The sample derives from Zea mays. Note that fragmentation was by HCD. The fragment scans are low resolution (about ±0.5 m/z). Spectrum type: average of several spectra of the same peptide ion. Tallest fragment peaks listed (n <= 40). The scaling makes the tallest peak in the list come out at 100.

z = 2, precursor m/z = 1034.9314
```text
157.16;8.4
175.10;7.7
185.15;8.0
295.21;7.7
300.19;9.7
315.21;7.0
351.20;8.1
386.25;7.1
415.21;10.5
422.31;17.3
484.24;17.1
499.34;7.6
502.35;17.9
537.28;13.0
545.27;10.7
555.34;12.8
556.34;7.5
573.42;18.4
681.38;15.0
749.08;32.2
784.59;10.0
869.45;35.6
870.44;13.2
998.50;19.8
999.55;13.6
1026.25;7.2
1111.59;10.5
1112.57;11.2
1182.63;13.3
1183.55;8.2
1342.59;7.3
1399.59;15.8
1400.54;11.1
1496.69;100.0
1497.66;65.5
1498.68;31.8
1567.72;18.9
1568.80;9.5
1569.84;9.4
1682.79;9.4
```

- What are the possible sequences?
  SPTTDAPGC[+57.0215]ALEGMC[+57.0215]VC[+57.0215]SR, 0.99

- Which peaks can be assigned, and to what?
  175.10: y1; 422.31: y3; 681.38: y5; 869.45: y7; 998.50: y8; 1111.59: y9; 1182.63: y10; 1342.59: y11; 1399.59: y12; 1496.69: y13; 749.08: y13^2+; 1567.72: y14; 784.59: y14^2+; 1682.79: y15; 185.15: b2; 502.35: b5; 573.42: b6; 484.24: b5-H2O; 555.34: b6-H2O; 157.16: a2; 545.27: a6; 1026.25: prec-H2O^2+; 870.44: y7 isotope; 999.55: y8 isotope; 1183.55: y10 isotope; 1400.54: y12 isotope; 1497.66: y13 isotope; 1568.80: y14 isotope